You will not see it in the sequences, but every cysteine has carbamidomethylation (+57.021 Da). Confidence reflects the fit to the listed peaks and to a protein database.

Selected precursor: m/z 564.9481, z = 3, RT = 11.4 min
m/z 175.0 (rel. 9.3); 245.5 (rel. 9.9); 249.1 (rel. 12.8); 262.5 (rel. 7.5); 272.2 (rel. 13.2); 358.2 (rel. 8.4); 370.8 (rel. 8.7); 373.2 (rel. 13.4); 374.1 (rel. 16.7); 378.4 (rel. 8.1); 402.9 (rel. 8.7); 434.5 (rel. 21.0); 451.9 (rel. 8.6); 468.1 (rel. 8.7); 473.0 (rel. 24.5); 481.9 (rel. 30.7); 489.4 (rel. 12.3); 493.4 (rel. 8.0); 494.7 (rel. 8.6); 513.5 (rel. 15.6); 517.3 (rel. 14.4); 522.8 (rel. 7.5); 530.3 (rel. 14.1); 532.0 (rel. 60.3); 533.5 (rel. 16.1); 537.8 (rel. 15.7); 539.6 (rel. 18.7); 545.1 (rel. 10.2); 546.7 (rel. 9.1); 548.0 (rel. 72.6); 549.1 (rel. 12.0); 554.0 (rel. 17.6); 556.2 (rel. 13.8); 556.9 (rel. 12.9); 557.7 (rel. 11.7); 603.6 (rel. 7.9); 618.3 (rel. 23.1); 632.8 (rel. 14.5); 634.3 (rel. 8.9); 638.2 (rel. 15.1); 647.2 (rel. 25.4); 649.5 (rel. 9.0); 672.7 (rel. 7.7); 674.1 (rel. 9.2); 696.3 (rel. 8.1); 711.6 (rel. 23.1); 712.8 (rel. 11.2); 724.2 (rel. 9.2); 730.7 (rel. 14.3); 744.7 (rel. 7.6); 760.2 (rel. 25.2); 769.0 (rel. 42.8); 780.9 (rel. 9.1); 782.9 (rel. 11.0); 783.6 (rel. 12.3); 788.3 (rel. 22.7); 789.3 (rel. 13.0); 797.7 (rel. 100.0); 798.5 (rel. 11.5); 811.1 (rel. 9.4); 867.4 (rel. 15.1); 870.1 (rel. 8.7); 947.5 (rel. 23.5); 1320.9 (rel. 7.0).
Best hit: VGDESKDTDKTGEALK (confident, 99%)
Mods: none; Molecular formula: C69H117N19O30; Precursor error: +0.6 ppm; Explained intensity: 37%; Observed mass: 1691.822 Da; Order not fixed by the main ion series: T8-D9, G12-K16
Labelled peaks:
m/z 175.0 (rel. 9.3) [?]; 245.5 (rel. 9.9) [?]; 249.1 (rel. 12.8) [?]; 262.5 (rel. 7.5) [?]; 272.2 (rel. 13.2) [b3]; 358.2 (rel. 8.4) [?]; 370.8 (rel. 8.7) [?]; 373.2 (rel. 13.4) [?]; 374.1 (rel. 16.7) [?]; 378.4 (rel. 8.1) [?]; 402.9 (rel. 8.7) [y11+++]; 434.5 (rel. 21.0) [?]; 451.9 (rel. 8.6) [?]; 468.1 (rel. 8.7) [?]; 473.0 (rel. 24.5) [?]; 481.9 (rel. 30.7) [y9++]; 489.4 (rel. 12.3) [?]; 493.4 (rel. 8.0) [?]; 494.7 (rel. 8.6) [?]; 513.5 (rel. 15.6) [?]; 517.3 (rel. 14.4) [y5]; 522.8 (rel. 7.5) [?]; 530.3 (rel. 14.1) [?]; 532.0 (rel. 60.3) [y15+++]; 533.5 (rel. 16.1) [?]; 537.8 (rel. 15.7) [?]; 539.6 (rel. 18.7) [y10++]; 545.1 (rel. 10.2) [?]; 546.7 (rel. 9.1) [?]; 548.0 (rel. 72.6) [?]; 549.1 (rel. 12.0) [?]; 554.0 (rel. 17.6) [?]; 556.2 (rel. 13.8) [?]; 556.9 (rel. 12.9) [?]; 557.7 (rel. 11.7) [?]; 603.6 (rel. 7.9) [y11++]; 618.3 (rel. 23.1) [y6]; 632.8 (rel. 14.5) [?]; 634.3 (rel. 8.9) [?]; 638.2 (rel. 15.1) [?]; 647.2 (rel. 25.4) [y12++]; 649.5 (rel. 9.0) [?]; 672.7 (rel. 7.7) [b13-H2O++]; 674.1 (rel. 9.2) [?]; 696.3 (rel. 8.1) [?]; 711.6 (rel. 23.1) [y13++]; 712.8 (rel. 11.2) [?]; 724.2 (rel. 9.2) [?]; 730.7 (rel. 14.3) [?]; 744.7 (rel. 7.6) [?]; 760.2 (rel. 25.2) [?]; 769.0 (rel. 42.8) [y14++]; 780.9 (rel. 9.1) [?]; 782.9 (rel. 11.0) [?]; 783.6 (rel. 12.3) [?]; 788.3 (rel. 22.7) [?]; 789.3 (rel. 13.0) [?]; 797.7 (rel. 100.0) [y15++]; 798.5 (rel. 11.5) [?]; 811.1 (rel. 9.4) [?]; 867.4 (rel. 15.1) [?]; 870.1 (rel. 8.7) [?]; 947.5 (rel. 23.5) [b9]; 1320.9 (rel. 7.0) [?].

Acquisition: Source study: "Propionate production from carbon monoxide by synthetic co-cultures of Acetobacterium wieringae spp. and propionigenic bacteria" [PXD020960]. Organisms in this study: Acetobacterium wieringae and Anaerotignum neopropionicum DSM 3847. The sample: strain: Acetobacterium wieringae strain JM + Anaerotignum neopropionicum DSM 3847; material: cell pellet; treatment: carbon monoxide with 20 mM acetate; medium: basal medium with 1 mM formate, 0.1 g/L yeast extract, 20 mM acetate, CO/N2/CO2 (50:30:20) headspace; time: day 15; extract: SDS lysate, in-gel trypsin digest; fraction: gel slice 2. The proteins underwent trypsin digestion. The peptide ions were fragmented by CID; the mass spectrometer was LTQ Orbitrap. MS2 resolution: low (0.5 m/z tolerance).